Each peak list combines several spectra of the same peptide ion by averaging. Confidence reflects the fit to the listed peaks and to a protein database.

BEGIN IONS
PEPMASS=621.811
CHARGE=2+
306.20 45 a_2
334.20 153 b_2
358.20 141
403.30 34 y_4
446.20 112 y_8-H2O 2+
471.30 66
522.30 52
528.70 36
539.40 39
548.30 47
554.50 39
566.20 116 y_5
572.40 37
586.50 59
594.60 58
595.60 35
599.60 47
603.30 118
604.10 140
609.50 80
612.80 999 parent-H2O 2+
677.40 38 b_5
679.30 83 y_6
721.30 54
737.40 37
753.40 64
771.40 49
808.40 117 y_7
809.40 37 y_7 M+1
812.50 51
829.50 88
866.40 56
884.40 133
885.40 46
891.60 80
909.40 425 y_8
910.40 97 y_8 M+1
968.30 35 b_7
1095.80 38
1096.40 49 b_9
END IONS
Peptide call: FWTELYQGAK
Estimated confidence: 0.99
Close rivals: none found
Matched intensity: 58%
Organism: Schizosaccharomyces pombe

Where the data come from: Biological source: Schizosaccharomyces pombe. Fragmented by CID. Fragment m/z values are accurate only to about 0.5.